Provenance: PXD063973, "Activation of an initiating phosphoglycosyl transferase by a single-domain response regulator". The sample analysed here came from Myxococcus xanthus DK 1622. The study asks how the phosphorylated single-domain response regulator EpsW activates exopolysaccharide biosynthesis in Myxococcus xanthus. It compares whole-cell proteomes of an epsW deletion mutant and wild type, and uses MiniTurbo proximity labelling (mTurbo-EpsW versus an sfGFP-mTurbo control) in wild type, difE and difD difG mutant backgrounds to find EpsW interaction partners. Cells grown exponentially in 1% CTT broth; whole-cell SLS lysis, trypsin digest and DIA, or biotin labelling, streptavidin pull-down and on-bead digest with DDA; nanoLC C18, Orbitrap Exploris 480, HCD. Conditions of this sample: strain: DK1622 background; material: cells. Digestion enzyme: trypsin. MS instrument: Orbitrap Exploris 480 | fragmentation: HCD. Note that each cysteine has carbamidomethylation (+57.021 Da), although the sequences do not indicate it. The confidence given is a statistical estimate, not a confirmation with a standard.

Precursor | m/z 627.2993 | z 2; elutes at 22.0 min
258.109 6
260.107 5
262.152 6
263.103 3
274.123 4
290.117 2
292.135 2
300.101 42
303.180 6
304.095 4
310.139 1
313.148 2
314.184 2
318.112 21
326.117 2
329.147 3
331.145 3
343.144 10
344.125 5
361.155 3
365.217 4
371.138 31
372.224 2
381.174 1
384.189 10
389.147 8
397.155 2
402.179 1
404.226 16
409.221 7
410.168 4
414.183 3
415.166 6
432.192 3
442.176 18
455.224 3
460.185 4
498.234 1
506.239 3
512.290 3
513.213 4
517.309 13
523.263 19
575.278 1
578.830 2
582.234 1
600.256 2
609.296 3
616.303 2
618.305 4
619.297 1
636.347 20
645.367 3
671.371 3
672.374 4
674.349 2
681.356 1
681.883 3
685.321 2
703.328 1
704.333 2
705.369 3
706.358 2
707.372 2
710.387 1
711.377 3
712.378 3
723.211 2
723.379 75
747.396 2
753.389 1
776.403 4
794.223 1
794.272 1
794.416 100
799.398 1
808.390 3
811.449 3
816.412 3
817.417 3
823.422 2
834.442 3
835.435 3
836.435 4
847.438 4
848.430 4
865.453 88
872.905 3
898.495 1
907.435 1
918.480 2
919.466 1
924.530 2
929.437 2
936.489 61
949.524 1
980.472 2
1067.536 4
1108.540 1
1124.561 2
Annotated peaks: 260.107: GMA internal, 262.152: y2, 274.123: MAA internal, 290.117: a3, 300.101: b3-H2O, 318.112: b3, 331.145: GMAA internal, 361.155: a4, 371.138: b4-H2O, 389.147: b4, 409.221: y3, 432.192: a5, 442.176: b5-H2O, 460.185: b5, 506.239: y4-NH3, 513.213: b6-H2O, 523.263: y4, 636.347: y5, 705.369: y6-H2O, 706.358: y6-NH3, 723.379: y6, 776.403: y7-H2O, 794.416: y7, 847.438: y8-H2O, 848.430: y8-NH3, 865.453: y8, 918.480: y9-H2O, 919.466: y9-NH3, 936.489: y9, 1067.536: y10, 1124.561: y11
Shortlist:
1. EGMAAASINFSR (prob. 99%)
Modifications: none
Error: -2.4 ppm
Bonds covered: 10 of 11
Observed mass: 1252.584 Da
Order not shown by the fragments: S11-R12
Further peaks fit a co-eluting peptide: SKAEAESLYQSKYEELQITAGR (4+), giving 303.180: y3, 404.226: y4, 517.309: y5, 645.367: y6, 703.328: b7, 816.412: b8